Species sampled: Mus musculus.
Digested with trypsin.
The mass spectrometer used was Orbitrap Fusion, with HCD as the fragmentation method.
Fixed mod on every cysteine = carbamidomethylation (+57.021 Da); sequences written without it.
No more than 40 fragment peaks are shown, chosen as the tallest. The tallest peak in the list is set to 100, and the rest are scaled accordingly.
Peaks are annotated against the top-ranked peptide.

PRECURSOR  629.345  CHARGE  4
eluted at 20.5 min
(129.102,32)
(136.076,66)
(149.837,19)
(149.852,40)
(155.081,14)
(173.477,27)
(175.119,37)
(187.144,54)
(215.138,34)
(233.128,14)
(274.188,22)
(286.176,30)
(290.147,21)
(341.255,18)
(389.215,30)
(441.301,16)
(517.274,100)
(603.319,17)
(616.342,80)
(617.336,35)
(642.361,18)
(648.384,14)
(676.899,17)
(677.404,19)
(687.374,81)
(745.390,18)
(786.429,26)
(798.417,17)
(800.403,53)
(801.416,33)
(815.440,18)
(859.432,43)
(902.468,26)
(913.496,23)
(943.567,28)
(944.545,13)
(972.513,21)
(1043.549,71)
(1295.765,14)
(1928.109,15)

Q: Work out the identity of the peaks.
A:
y1 +R	175.119
y2 +D	290.147
y3 +V	389.215
y4 +Q	517.274
y5 +V	616.342
y6 +A	687.374
y7 +Q	815.440
y8 +S	902.468
b3 +KVI	341.255
b8	943.567
b12	1295.765
b12²⁺	648.384
b13²⁺ +G	676.899
y7-NH3	798.417
int(GP)	155.081
immonium Y	136.076
b13²⁺+i	677.404

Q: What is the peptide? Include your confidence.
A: KVISTTK[+114.0429]APAAIGPYSQAVQVDR
Assignment confidence: 0.98
Also possible: none found

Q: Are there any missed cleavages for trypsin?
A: n = 1; after K1.

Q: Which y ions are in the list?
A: y1, y2, y3, y4, y5, y6, y7 and y8.

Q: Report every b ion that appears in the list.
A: b3, b8, b12 and b13.